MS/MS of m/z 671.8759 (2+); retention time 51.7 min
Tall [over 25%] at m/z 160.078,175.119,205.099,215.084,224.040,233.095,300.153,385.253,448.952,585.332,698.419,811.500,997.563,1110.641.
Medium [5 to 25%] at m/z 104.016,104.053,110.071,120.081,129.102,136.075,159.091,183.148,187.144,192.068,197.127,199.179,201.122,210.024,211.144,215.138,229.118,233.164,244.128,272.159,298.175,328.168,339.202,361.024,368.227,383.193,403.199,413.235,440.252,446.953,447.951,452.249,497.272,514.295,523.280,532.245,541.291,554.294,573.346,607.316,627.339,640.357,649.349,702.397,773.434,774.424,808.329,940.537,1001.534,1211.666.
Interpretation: MTIGEIIAEPLR
Est. probability: 0.99
Elemental formula: C59H103N15O18S | Precursor error: +3.4 ppm | Share of listed intensity explained: 55% | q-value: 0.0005 | Measured neutral mass: 1341.737 Da | Order taken from the database: M1-T2, P10-L11
Ion assignments: {"y1": 175.119, "y3": 385.253, "y4": 514.295, "y5": 585.332, "y6": 698.419, "y7": 811.500, "y8": 940.537, "y9": 997.563, "y10": 1110.641, "b2": 233.095, "b4": 403.199, "b5": 532.245, "y3-NH3": 368.227, "y4-NH3": 497.272, "b2-H2O": 215.084, "b3-H2O": 328.168, "a2": 205.099, "int PL-CO": 183.148, "int TI-CO": 187.144, "int TI-H2O": 197.127, "int PL": 211.144, "int TI": 215.138, "int TIG": 272.159, "int IGE": 300.153, "int IGEI": 413.235, "imm. M": 104.053}

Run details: Cleavage enzyme: trypsin. Measured on Q Exactive HF.